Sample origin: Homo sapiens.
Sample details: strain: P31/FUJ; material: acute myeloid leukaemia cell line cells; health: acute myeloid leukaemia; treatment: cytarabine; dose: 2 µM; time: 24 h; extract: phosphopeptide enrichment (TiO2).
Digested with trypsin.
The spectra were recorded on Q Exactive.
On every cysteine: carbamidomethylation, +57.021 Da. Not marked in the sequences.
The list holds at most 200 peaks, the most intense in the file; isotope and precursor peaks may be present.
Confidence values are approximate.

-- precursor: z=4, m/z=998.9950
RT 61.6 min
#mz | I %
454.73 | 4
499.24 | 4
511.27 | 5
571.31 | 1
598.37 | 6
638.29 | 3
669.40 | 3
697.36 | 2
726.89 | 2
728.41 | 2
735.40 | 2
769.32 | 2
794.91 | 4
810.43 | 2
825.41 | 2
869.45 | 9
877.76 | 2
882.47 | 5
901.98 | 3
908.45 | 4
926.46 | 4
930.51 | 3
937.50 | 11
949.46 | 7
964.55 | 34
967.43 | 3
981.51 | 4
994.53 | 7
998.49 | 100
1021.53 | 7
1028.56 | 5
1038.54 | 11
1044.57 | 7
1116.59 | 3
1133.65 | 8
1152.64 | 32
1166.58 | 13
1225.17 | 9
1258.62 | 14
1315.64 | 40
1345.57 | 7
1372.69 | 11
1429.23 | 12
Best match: APTQTPTQTIILNS[+79.9663]DDETLATLHTALQSSHGVLGPER [fair, 80%] or APTQTPTQTIILNSDDET[+79.9663]LATLHTALQSSHGVLGPER [speculative, 10%]
The doubt is over which residue is modified.
Protein: Zinc finger protein 335 (ZNF335, Q9H4Z2); Location: 1140-1176
Marked peaks, taking the likeliest candidate: 499.24 b5, 511.27 y10-17^2, 571.31 y5, 697.36 b7, 794.91 y15^2, 825.41 b8, 901.98 y17^2, 908.45 b9-18, 926.46 b9, 937.50 y18^2, 1021.53 b10-18, 1038.54 y10, 1044.57 y20^2, 1152.64 b11, 1166.58 y11, 1258.62 y24-98^2, 1315.64 y25-98^2, 1429.23 b27-98^2